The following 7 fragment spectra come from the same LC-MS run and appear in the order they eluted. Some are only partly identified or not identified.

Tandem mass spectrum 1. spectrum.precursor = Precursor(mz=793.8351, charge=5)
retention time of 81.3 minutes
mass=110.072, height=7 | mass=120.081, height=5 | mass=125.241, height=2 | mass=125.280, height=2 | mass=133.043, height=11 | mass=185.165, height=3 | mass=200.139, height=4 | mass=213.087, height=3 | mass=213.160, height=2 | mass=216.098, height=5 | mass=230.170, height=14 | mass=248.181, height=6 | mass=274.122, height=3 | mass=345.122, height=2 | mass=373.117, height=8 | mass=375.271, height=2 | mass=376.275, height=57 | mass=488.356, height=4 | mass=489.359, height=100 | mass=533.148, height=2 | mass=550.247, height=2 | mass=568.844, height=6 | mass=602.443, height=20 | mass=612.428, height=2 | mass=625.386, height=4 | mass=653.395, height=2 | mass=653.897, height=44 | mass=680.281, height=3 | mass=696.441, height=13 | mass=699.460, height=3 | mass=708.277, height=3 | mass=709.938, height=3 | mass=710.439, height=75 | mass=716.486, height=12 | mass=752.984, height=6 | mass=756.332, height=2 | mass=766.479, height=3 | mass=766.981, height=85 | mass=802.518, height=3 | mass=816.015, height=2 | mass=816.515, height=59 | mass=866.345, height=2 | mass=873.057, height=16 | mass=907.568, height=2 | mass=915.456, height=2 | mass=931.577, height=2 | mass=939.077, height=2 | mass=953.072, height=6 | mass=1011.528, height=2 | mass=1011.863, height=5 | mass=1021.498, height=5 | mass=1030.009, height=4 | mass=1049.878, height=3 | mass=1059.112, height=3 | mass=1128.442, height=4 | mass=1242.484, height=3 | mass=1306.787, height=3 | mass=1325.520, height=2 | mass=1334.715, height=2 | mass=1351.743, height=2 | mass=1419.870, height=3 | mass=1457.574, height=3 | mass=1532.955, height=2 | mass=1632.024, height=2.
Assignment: [TMT6plex]-C[Carbamidomethyl]LIRPVPALGLLVIC[Carbamidomethyl]PDC[Carbamidomethyl]PTHSAFDNTNILK[TMT6plex] via the M+2 peak [near certain, 99%]
Protein match: Cystatin fetuin-B-type domain-containing protein (fetub, A0A8C5CSQ7) | Residues: 134-164 | Stretches of unproven order: C1-A8, P16-D17, C18-H21, S22-D25, N26-T27
Marked peaks:
mass=110.072, height=7 "imm H" | mass=120.081, height=5 "imm F" | mass=125.241, height=2 "?" | mass=125.280, height=2 "?" | mass=133.043, height=11 "imm C(cam)" | mass=185.165, height=3 "int. LV-CO" | mass=200.139, height=4 "?" | mass=213.087, height=3 "int. PD" | mass=213.160, height=2 "int. LV" | mass=216.098, height=5 "int. NT" | mass=230.170, height=14 "intact tag" | mass=248.181, height=6 "?" | mass=274.122, height=3 "int. IC[Carbamidomethyl]" | mass=345.122, height=2 "?" | mass=373.117, height=8 "int. C[Carbamidomethyl]PD" | mass=375.271, height=2 "?" | mass=376.275, height=57 "y1" | mass=488.356, height=4 "?" | mass=489.359, height=100 "y2" | mass=533.148, height=2 "int. C[Carbamidomethyl]PDC[Carbamidomethyl]" | mass=550.247, height=2 "?" | mass=568.844, height=6 "b8++" | mass=602.443, height=20 "y3" | mass=612.428, height=2 "?" | mass=625.386, height=4 "b9++" | mass=653.395, height=2 "?" | mass=653.897, height=44 "b10++" | mass=680.281, height=3 "?" | mass=696.441, height=13 "?" | mass=699.460, height=3 "y4-NH3" | mass=708.277, height=3 "int. PDC[Carbamidomethyl]PTH" | mass=709.938, height=3 "?" | mass=710.439, height=75 "b11++" | mass=716.486, height=12 "y4" | mass=752.984, height=6 "?" | mass=756.332, height=2 "?" | mass=766.479, height=3 "?" | mass=766.981, height=85 "b12++" | mass=802.518, height=3 "?" | mass=816.015, height=2 "?" | mass=816.515, height=59 "b13++" | mass=866.345, height=2 "?" | mass=873.057, height=16 "b14++" | mass=907.568, height=2 "?" | mass=915.456, height=2 "y14-NH3++" | mass=931.577, height=2 "y6" | mass=939.077, height=2 "?" | mass=953.072, height=6 "b15++" | mass=1011.528, height=2 "b25+++" | mass=1011.863, height=5 "b25+++ M+1" | mass=1021.498, height=5 "y16-NH3++" | mass=1030.009, height=4 "y16++" | mass=1049.878, height=3 "?" | mass=1059.112, height=3 "b17++" | mass=1128.442, height=4 "?" | mass=1242.484, height=3 "?" | mass=1306.787, height=3 "b10" | mass=1325.520, height=2 "?" | mass=1334.715, height=2 "y10-NH3" | mass=1351.743, height=2 "y10" | mass=1419.870, height=3 "b11" | mass=1457.574, height=3 "?" | mass=1532.955, height=2 "b12" | mass=1632.024, height=2 "b13".

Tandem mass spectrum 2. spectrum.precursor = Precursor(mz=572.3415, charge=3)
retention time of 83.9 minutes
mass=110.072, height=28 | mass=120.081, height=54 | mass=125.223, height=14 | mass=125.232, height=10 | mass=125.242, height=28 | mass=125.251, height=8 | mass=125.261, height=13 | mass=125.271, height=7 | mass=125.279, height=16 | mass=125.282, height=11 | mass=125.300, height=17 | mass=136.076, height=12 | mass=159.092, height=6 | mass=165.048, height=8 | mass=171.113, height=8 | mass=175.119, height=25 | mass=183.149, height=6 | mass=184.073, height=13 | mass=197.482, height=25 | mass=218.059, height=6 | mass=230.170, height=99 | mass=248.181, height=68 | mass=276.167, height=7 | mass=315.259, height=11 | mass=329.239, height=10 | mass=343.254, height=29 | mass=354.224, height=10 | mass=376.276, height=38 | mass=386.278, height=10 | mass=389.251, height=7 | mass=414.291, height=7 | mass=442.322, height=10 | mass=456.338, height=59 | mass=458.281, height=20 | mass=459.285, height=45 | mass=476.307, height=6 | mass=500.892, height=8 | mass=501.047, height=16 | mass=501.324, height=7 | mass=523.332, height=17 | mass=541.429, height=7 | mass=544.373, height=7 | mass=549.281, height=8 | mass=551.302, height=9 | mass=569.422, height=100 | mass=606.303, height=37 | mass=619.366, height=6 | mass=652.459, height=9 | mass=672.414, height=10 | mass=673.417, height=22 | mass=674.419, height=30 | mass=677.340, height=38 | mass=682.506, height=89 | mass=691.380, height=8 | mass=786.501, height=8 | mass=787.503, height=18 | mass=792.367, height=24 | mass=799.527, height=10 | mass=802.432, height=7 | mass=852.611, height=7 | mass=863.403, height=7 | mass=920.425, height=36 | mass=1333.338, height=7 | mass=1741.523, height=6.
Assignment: [TMT6plex]-ILLLLGADAGC[Carbamidomethyl]ITR [likely, 75%]
Marked peaks:
mass=110.072, height=28 "?" | mass=120.081, height=54 "?" | mass=125.223, height=14 "?" | mass=125.232, height=10 "?" | mass=125.242, height=28 "?" | mass=125.251, height=8 "?" | mass=125.261, height=13 "?" | mass=125.271, height=7 "?" | mass=125.279, height=16 "?" | mass=125.282, height=11 "?" | mass=125.300, height=17 "?" | mass=136.076, height=12 "?" | mass=159.092, height=6 "?" | mass=165.048, height=8 "?" | mass=171.113, height=8 "?" | mass=175.119, height=25 "y1" | mass=183.149, height=6 "?" | mass=184.073, height=13 "?" | mass=197.482, height=25 "?" | mass=218.059, height=6 "?" | mass=230.170, height=99 "intact tag" | mass=248.181, height=68 "?" | mass=276.167, height=7 "y2" | mass=315.259, height=11 "a1" | mass=329.239, height=10 "?" | mass=343.254, height=29 "b1" | mass=354.224, height=10 "?" | mass=376.276, height=38 "?" | mass=386.278, height=10 "?" | mass=389.251, height=7 "y3" | mass=414.291, height=7 "?" | mass=442.322, height=10 "?" | mass=456.338, height=59 "b2" | mass=458.281, height=20 "?" | mass=459.285, height=45 "?" | mass=476.307, height=6 "?" | mass=500.892, height=8 "?" | mass=501.047, height=16 "?" | mass=501.324, height=7 "?" | mass=523.332, height=17 "?" | mass=541.429, height=7 "a3" | mass=544.373, height=7 "?" | mass=549.281, height=8 "y4" | mass=551.302, height=9 "?" | mass=569.422, height=100 "b3" | mass=606.303, height=37 "y5" | mass=619.366, height=6 "?" | mass=652.459, height=9 "?" | mass=672.414, height=10 "?" | mass=673.417, height=22 "?" | mass=674.419, height=30 "?" | mass=677.340, height=38 "y6" | mass=682.506, height=89 "b4" | mass=691.380, height=8 "?" | mass=786.501, height=8 "?" | mass=787.503, height=18 "?" | mass=792.367, height=24 "y7" | mass=799.527, height=10 "?" | mass=802.432, height=7 "?" | mass=852.611, height=7 "b6" | mass=863.403, height=7 "y8" | mass=920.425, height=36 "y9" | mass=1333.338, height=7 "?" | mass=1741.523, height=6 "?".

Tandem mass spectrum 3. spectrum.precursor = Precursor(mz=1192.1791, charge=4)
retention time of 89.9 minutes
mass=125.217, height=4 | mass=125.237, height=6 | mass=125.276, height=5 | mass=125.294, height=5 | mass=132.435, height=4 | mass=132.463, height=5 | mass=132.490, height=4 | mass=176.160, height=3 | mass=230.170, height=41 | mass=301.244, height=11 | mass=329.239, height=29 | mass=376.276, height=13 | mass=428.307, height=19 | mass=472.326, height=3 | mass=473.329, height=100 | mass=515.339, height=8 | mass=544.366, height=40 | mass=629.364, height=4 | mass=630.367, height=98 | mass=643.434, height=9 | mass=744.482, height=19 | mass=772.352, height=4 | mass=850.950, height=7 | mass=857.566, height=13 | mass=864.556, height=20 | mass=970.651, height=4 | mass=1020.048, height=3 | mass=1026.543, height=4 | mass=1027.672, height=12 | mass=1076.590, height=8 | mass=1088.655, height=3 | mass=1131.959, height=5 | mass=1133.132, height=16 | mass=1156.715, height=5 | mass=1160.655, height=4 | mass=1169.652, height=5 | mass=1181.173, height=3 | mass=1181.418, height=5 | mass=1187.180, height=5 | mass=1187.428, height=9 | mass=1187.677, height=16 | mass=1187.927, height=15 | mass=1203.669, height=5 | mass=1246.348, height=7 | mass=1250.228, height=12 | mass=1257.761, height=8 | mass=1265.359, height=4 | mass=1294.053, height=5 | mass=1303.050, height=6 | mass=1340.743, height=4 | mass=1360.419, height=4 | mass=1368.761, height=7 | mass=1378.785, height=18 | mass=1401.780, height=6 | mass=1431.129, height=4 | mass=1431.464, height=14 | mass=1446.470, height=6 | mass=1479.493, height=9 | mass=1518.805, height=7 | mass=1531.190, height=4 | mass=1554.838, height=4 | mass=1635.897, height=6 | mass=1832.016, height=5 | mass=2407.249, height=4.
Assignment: [TMT6plex]-VVSDPNNASAFVNRPALGILPPESFVDK[TMT6plex]LTEGLLTVAPK[TMT6plex] via the M+2 peak [near certain, 99%]
Stretches of unproven order: P5-A8, S9-R14, P15-G18, P21-E23, S24-D27
Marked peaks:
mass=125.217, height=4 "?" | mass=125.237, height=6 "?" | mass=125.276, height=5 "?" | mass=125.294, height=5 "?" | mass=132.435, height=4 "?" | mass=132.463, height=5 "?" | mass=132.490, height=4 "?" | mass=176.160, height=3 "?" | mass=230.170, height=41 "intact tag" | mass=301.244, height=11 "a1" | mass=329.239, height=29 "b1" | mass=376.276, height=13 "y1" | mass=428.307, height=19 "b2" | mass=472.326, height=3 "?" | mass=473.329, height=100 "y2" | mass=515.339, height=8 "b3" | mass=544.366, height=40 "y3" | mass=629.364, height=4 "?" | mass=630.367, height=98 "b4" | mass=643.434, height=9 "y4" | mass=744.482, height=19 "y5" | mass=772.352, height=4 "?" | mass=850.950, height=7 "b14++" | mass=857.566, height=13 "y6" | mass=864.556, height=20 "y12++" | mass=970.651, height=4 "y7" | mass=1020.048, height=3 "b18++" | mass=1026.543, height=4 "b8" | mass=1027.672, height=12 "y8" | mass=1076.590, height=8 "b19++" | mass=1088.655, height=3 "y16++" | mass=1131.959, height=5 "b28+++" | mass=1133.132, height=16 "b20++" | mass=1156.715, height=5 "y9" | mass=1160.655, height=4 "?" | mass=1169.652, height=5 "b29+++" | mass=1181.173, height=3 "?" | mass=1181.418, height=5 "?" | mass=1187.180, height=5 "precursor-H2O++++" | mass=1187.428, height=9 "precursor-NH3++++" | mass=1187.677, height=16 "precursor-NH3++++ M+1" | mass=1187.927, height=15 "precursor-NH3++++ M+2" | mass=1203.669, height=5 "?" | mass=1246.348, height=7 "b31+++" | mass=1250.228, height=12 "y19++" | mass=1257.761, height=8 "y10" | mass=1265.359, height=4 "b32+++" | mass=1294.053, height=5 "?" | mass=1303.050, height=6 "b33+++" | mass=1340.743, height=4 "b34+++" | mass=1360.419, height=4 "?" | mass=1368.761, height=7 "?" | mass=1378.785, height=18 "y35+++" | mass=1401.780, height=6 "?" | mass=1431.129, height=4 "b37+++" | mass=1431.464, height=14 "b37+++ M+1" | mass=1446.470, height=6 "?" | mass=1479.493, height=9 "?" | mass=1518.805, height=7 "b27++" | mass=1531.190, height=4 "?" | mass=1554.838, height=4 "?" | mass=1635.897, height=6 "?" | mass=1832.016, height=5 "?" | mass=2407.249, height=4 "?".

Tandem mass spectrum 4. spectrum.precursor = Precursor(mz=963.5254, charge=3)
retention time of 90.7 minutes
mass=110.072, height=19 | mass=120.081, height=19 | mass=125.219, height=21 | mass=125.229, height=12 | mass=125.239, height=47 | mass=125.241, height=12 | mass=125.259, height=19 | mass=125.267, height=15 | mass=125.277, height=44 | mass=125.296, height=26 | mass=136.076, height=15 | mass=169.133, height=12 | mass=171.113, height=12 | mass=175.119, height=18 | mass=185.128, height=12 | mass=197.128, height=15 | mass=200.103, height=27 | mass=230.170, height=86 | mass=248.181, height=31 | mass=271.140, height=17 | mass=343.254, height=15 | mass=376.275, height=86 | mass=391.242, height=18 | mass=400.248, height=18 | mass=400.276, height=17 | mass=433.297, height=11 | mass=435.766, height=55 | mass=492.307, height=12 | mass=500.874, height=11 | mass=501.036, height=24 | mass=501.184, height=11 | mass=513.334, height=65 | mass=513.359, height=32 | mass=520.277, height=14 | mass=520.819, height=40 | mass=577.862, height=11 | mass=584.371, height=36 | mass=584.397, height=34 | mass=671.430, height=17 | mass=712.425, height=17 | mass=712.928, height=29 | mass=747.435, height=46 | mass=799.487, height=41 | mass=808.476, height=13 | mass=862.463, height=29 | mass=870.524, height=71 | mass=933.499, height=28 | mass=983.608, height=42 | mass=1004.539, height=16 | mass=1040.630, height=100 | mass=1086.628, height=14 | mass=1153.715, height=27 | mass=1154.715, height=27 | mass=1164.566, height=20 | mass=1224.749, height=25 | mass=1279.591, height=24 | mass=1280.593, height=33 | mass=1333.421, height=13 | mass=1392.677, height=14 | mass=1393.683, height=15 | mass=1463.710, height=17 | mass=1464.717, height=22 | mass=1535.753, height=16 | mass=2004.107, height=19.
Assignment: [TMT6plex]-IGIASQALGIAQAALDC[Carbamidomethyl]AADYAHK[TMT6plex] via the M+2 peak [near certain, 99%]
Protein match: short-chain acyl-CoA dehydrogenase (acads, A0A8C5CIY4) | Residues: 273-296 | Stretches of unproven order: Q12-A13
Marked peaks:
mass=110.072, height=19 "imm H" | mass=120.081, height=19 "?" | mass=125.219, height=21 "?" | mass=125.229, height=12 "?" | mass=125.239, height=47 "?" | mass=125.241, height=12 "?" | mass=125.259, height=19 "?" | mass=125.267, height=15 "?" | mass=125.277, height=44 "?" | mass=125.296, height=26 "?" | mass=136.076, height=15 "imm Y" | mass=169.133, height=12 "?" | mass=171.113, height=12 "int. GI" | mass=175.119, height=18 "?" | mass=185.128, height=12 "int. IA" | mass=197.128, height=15 "?" | mass=200.103, height=27 "int. QA" | mass=230.170, height=86 "intact tag" | mass=248.181, height=31 "?" | mass=271.140, height=17 "int. AQA" | mass=343.254, height=15 "b1" | mass=376.275, height=86 "y1" | mass=391.242, height=18 "?" | mass=400.248, height=18 "?" | mass=400.276, height=17 "b2" | mass=433.297, height=11 "?" | mass=435.766, height=55 "?" | mass=492.307, height=12 "?" | mass=500.874, height=11 "?" | mass=501.036, height=24 "?" | mass=501.184, height=11 "?" | mass=513.334, height=65 "y2" | mass=513.359, height=32 "b3" | mass=520.277, height=14 "?" | mass=520.819, height=40 "?" | mass=577.862, height=11 "?" | mass=584.371, height=36 "y3" | mass=584.397, height=34 "b4" | mass=671.430, height=17 "b5" | mass=712.425, height=17 "?" | mass=712.928, height=29 "?" | mass=747.435, height=46 "y4" | mass=799.487, height=41 "b6" | mass=808.476, height=13 "?" | mass=862.463, height=29 "y5" | mass=870.524, height=71 "b7" | mass=933.499, height=28 "y6" | mass=983.608, height=42 "b8" | mass=1004.539, height=16 "y7" | mass=1040.630, height=100 "b9" | mass=1086.628, height=14 "?" | mass=1153.715, height=27 "b10" | mass=1154.715, height=27 "b10 M+1" | mass=1164.566, height=20 "y8" | mass=1224.749, height=25 "b11" | mass=1279.591, height=24 "y9" | mass=1280.593, height=33 "y9 M+1" | mass=1333.421, height=13 "?" | mass=1392.677, height=14 "y10" | mass=1393.683, height=15 "y10 M+1" | mass=1463.710, height=17 "y11" | mass=1464.717, height=22 "y11 M+1" | mass=1535.753, height=16 "?" | mass=2004.107, height=19 "?".

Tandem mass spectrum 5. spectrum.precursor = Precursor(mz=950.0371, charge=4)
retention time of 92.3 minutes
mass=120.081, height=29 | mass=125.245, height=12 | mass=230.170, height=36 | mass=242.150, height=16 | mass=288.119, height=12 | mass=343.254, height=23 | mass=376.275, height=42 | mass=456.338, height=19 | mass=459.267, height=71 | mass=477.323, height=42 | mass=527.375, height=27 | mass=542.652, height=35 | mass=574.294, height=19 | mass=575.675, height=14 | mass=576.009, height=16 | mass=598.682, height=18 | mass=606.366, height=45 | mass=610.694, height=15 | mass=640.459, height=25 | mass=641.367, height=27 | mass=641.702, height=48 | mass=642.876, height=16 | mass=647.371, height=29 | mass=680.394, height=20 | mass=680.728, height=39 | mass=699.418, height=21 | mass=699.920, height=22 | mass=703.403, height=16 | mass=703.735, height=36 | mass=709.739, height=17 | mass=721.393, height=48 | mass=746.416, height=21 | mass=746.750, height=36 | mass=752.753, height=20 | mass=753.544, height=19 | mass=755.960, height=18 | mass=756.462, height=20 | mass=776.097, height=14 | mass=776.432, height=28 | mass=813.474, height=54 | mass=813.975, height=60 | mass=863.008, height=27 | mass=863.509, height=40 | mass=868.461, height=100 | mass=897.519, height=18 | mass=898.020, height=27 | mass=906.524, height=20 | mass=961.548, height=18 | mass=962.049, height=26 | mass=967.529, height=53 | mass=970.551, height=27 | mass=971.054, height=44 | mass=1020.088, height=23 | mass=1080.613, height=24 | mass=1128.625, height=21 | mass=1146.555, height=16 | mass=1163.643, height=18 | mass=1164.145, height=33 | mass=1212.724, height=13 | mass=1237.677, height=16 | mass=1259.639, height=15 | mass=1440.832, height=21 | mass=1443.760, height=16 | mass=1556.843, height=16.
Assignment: [TMT6plex]-K[TMT6plex]FVEQHGLLDVSQVSEAFLQLVFDETK[TMT6plex] via the M+3 peak [near certain, 98%]
Protein match: 15-hydroxyprostaglandin dehydrogenase [NAD(+)] (zgc:56585, A0A8C5B5R8) | Residues: 294-320 | Stretches of unproven order: K1-G7, S15-A17, F18-Q20
Marked peaks:
mass=120.081, height=29 "imm F" | mass=125.245, height=12 "?" | mass=230.170, height=36 "intact tag" | mass=242.150, height=16 "int. LQ" | mass=288.119, height=12 "int. SEA" | mass=343.254, height=23 "?" | mass=376.275, height=42 "y1" | mass=456.338, height=19 "?" | mass=459.267, height=71 "?" | mass=477.323, height=42 "y2" | mass=527.375, height=27 "?" | mass=542.652, height=35 "b10+++" | mass=574.294, height=19 "?" | mass=575.675, height=14 "b11+++" | mass=576.009, height=16 "b11+++ M+1" | mass=598.682, height=18 "?" | mass=606.366, height=45 "y3" | mass=610.694, height=15 "?" | mass=640.459, height=25 "?" | mass=641.367, height=27 "?" | mass=641.702, height=48 "?" | mass=642.876, height=16 "b7++" | mass=647.371, height=29 "b13+++" | mass=680.394, height=20 "b14+++" | mass=680.728, height=39 "b14+++ M+1" | mass=699.418, height=21 "b8++" | mass=699.920, height=22 "b8++ M+1" | mass=703.403, height=16 "?" | mass=703.735, height=36 "?" | mass=709.739, height=17 "?" | mass=721.393, height=48 "y4" | mass=746.416, height=21 "?" | mass=746.750, height=36 "?" | mass=752.753, height=20 "?" | mass=753.544, height=19 "?" | mass=755.960, height=18 "b9++" | mass=756.462, height=20 "b9++ M+1" | mass=776.097, height=14 "b17+++" | mass=776.432, height=28 "b17+++ M+1" | mass=813.474, height=54 "b10++" | mass=813.975, height=60 "b10++ M+1" | mass=863.008, height=27 "b11++" | mass=863.509, height=40 "b11++ M+1" | mass=868.461, height=100 "y5" | mass=897.519, height=18 "b12-H2O++" | mass=898.020, height=27 "b12-H2O++ M+1" | mass=906.524, height=20 "b12++" | mass=961.548, height=18 "b13-H2O++" | mass=962.049, height=26 "b13-NH3++" | mass=967.529, height=53 "y6" | mass=970.551, height=27 "b13++" | mass=971.054, height=44 "b13++ M+1" | mass=1020.088, height=23 "b14++" | mass=1080.613, height=24 "y7" | mass=1128.625, height=21 "?" | mass=1146.555, height=16 "?" | mass=1163.643, height=18 "b17++" | mass=1164.145, height=33 "b17++ M+1" | mass=1212.724, height=13 "?" | mass=1237.677, height=16 "?" | mass=1259.639, height=15 "?" | mass=1440.832, height=21 "?" | mass=1443.760, height=16 "?" | mass=1556.843, height=16 "?".

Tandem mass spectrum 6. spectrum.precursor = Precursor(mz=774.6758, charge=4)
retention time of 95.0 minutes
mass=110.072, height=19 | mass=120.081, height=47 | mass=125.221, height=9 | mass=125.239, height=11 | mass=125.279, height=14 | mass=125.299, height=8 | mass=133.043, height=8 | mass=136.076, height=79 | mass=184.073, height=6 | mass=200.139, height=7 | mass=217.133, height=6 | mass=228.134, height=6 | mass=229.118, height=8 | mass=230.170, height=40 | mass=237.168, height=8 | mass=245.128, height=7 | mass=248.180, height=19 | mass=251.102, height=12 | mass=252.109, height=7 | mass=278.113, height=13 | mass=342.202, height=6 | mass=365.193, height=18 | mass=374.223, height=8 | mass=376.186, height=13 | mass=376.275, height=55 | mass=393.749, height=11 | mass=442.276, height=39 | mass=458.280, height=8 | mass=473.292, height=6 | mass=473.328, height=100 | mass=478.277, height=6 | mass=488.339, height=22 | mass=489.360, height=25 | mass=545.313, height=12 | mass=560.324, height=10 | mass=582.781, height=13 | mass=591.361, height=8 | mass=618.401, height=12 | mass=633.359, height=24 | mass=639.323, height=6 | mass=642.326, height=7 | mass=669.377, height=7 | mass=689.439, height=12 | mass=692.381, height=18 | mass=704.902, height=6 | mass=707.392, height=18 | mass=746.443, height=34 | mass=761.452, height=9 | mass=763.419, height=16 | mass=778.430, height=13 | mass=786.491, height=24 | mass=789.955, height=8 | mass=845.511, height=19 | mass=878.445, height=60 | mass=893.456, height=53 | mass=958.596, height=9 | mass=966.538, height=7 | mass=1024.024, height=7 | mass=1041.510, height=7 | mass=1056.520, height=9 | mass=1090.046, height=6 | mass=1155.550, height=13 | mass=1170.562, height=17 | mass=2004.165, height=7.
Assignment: [TMT6plex]-ELSFADYN[Deamidated]LFDLLLNHLVLC[Carbamidomethyl]PK[TMT6plex] via the M+2 peak [very likely, 85%]
Stretches of unproven order: E1-H16
Marked peaks:
mass=110.072, height=19 "imm H" | mass=120.081, height=47 "imm F" | mass=125.221, height=9 "?" | mass=125.239, height=11 "?" | mass=125.279, height=14 "?" | mass=125.299, height=8 "?" | mass=133.043, height=8 "imm C(cam)" | mass=136.076, height=79 "imm Y" | mass=184.073, height=6 "?" | mass=200.139, height=7 "?" | mass=217.133, height=6 "?" | mass=228.134, height=6 "?" | mass=229.118, height=8 "?" | mass=230.170, height=40 "intact tag" | mass=237.168, height=8 "y2++" | mass=245.128, height=7 "?" | mass=248.180, height=19 "?" | mass=251.102, height=12 "?" | mass=252.109, height=7 "?" | mass=278.113, height=13 "?" | mass=342.202, height=6 "int. DLL" | mass=365.193, height=18 "int. LNH" | mass=374.223, height=8 "?" | mass=376.186, height=13 "int. N[Deamidated]LF" | mass=376.275, height=55 "y1" | mass=393.749, height=11 "?" | mass=442.276, height=39 "?" | mass=458.280, height=8 "?" | mass=473.292, height=6 "?" | mass=473.328, height=100 "y2" | mass=478.277, height=6 "int. LLNH" | mass=488.339, height=22 "?" | mass=489.360, height=25 "?" | mass=545.313, height=12 "?" | mass=560.324, height=10 "?" | mass=582.781, height=13 "?" | mass=591.361, height=8 "?" | mass=618.401, height=12 "?" | mass=633.359, height=24 "y3" | mass=639.323, height=6 "?" | mass=642.326, height=7 "?" | mass=669.377, height=7 "?" | mass=689.439, height=12 "?" | mass=692.381, height=18 "?" | mass=704.902, height=6 "?" | mass=707.392, height=18 "?" | mass=746.443, height=34 "y4" | mass=761.452, height=9 "?" | mass=763.419, height=16 "?" | mass=778.430, height=13 "?" | mass=786.491, height=24 "?" | mass=789.955, height=8 "?" | mass=845.511, height=19 "y5" | mass=878.445, height=60 "?" | mass=893.456, height=53 "?" | mass=958.596, height=9 "y6" | mass=966.538, height=7 "?" | mass=1024.024, height=7 "?" | mass=1041.510, height=7 "?" | mass=1056.520, height=9 "?" | mass=1090.046, height=6 "?" | mass=1155.550, height=13 "?" | mass=1170.562, height=17 "?" | mass=2004.165, height=7 "?".

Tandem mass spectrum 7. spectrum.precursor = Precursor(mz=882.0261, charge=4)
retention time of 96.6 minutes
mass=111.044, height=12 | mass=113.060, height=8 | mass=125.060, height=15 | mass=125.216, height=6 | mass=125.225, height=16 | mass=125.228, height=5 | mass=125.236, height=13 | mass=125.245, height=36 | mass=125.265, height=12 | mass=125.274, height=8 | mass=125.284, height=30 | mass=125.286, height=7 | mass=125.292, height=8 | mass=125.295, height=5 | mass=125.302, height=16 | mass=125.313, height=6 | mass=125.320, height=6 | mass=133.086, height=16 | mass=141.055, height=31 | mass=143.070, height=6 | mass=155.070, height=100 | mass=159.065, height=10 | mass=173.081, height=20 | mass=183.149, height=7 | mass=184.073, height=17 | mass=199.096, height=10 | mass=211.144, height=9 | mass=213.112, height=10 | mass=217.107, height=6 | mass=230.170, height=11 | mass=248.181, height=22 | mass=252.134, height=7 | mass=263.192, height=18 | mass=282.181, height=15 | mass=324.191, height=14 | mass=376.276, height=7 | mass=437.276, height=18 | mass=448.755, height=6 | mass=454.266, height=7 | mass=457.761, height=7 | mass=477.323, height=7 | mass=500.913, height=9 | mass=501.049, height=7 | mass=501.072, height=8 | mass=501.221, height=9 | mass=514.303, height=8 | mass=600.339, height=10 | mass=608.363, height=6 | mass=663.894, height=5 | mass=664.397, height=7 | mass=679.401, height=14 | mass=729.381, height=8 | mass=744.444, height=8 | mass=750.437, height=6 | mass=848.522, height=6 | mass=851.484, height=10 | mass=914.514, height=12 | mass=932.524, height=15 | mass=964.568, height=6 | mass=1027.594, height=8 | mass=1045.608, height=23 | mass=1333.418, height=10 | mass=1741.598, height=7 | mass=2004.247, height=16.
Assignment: [TMT6plex]-LQTTASTLPLAISATISAM[Oxidation]LLPLAPATLALLSL via the M+3 peak [long shot, 30%]; or [TMT6plex]-LQTTASTLPLAISATISAMLLPLAPSTLALLSL via the M+3 peak [long shot, 25%]
Marked peaks (top candidate):
mass=111.044, height=12 "?" | mass=113.060, height=8 "?" | mass=125.060, height=15 "?" | mass=125.216, height=6 "?" | mass=125.225, height=16 "?" | mass=125.228, height=5 "?" | mass=125.236, height=13 "?" | mass=125.245, height=36 "?" | mass=125.265, height=12 "?" | mass=125.274, height=8 "?" | mass=125.284, height=30 "?" | mass=125.286, height=7 "?" | mass=125.292, height=8 "?" | mass=125.295, height=5 "?" | mass=125.302, height=16 "?" | mass=125.313, height=6 "?" | mass=125.320, height=6 "?" | mass=133.086, height=16 "?" | mass=141.055, height=31 "?" | mass=143.070, height=6 "?" | mass=155.070, height=100 "?" | mass=159.065, height=10 "?" | mass=173.081, height=20 "?" | mass=183.149, height=7 "?" | mass=184.073, height=17 "?" | mass=199.096, height=10 "?" | mass=211.144, height=9 "?" | mass=213.112, height=10 "?" | mass=217.107, height=6 "?" | mass=230.170, height=11 "intact tag" | mass=248.181, height=22 "?" | mass=252.134, height=7 "?" | mass=263.192, height=18 "?" | mass=282.181, height=15 "?" | mass=324.191, height=14 "?" | mass=376.276, height=7 "?" | mass=437.276, height=18 "?" | mass=448.755, height=6 "?" | mass=454.266, height=7 "?" | mass=457.761, height=7 "?" | mass=477.323, height=7 "?" | mass=500.913, height=9 "?" | mass=501.049, height=7 "?" | mass=501.072, height=8 "?" | mass=501.221, height=9 "?" | mass=514.303, height=8 "?" | mass=600.339, height=10 "?" | mass=608.363, height=6 "?" | mass=663.894, height=5 "?" | mass=664.397, height=7 "?" | mass=679.401, height=14 "?" | mass=729.381, height=8 "?" | mass=744.444, height=8 "b5" | mass=750.437, height=6 "?" | mass=848.522, height=6 "?" | mass=851.484, height=10 "?" | mass=914.514, height=12 "b7-H2O" | mass=932.524, height=15 "b7" | mass=964.568, height=6 "?" | mass=1027.594, height=8 "b8-H2O" | mass=1045.608, height=23 "b8" | mass=1333.418, height=10 "?" | mass=1741.598, height=7 "?" | mass=2004.247, height=16 "?".

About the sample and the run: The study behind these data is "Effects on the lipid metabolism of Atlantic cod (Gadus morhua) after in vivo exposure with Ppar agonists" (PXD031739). The sample comes from Gadus morhua. The sample: material: liver. Digestion protease: trypsin. The fragmentation method was HCD, and the measurements were made on Q Exactive.